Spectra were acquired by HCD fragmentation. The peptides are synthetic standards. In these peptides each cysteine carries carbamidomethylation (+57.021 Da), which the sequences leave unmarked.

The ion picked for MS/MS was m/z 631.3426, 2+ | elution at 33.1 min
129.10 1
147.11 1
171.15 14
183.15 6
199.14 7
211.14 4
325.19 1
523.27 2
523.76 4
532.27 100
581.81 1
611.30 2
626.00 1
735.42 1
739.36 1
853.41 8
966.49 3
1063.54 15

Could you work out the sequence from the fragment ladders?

Given a precursor m/z of 631.3426 and a charge of 2+, the neutral mass equals 1260.671 Da.

Starting from water plus a proton (19.018), the y series reads from the C-terminus:
y1 147.11: +128.09 = K
y(n) 611.30: +464.19 = a gap, left open
y(n) 739.36: +128.06 = Q
y(n) 853.41: +114.05 = N
y(n) 966.49: +113.08 = L/I
y(n) 1063.54: +97.05 = P
Remaining mass between the last y ion and MH+: 198.14 = possibly V + V

These steps get as far as <198.14>PLNQ<464.19>K, leaving the gaps open. Leu and Ile weigh the same, so both are written L.

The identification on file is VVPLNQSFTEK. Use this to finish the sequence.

The gap of 198.14 is VV, calculated 198.137.
The gap of 464.19 is SFTE, calculated 464.191.
Peptide mass: 1260.671 Da (calculated).

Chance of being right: 99%
Peak labels: y1 147.11; y5 611.30; y6 739.36; y7 853.41; y8 966.49; y9 1063.54; y9^2+ 532.27; y10^2+ 581.81; b2 199.14; y1-H2O 129.10; y9-H2O^2+ 523.27; y9-NH3^2+ 523.76; a2 171.15; int. PL-CO 183.15; int. PL 211.14; int. PLN 325.19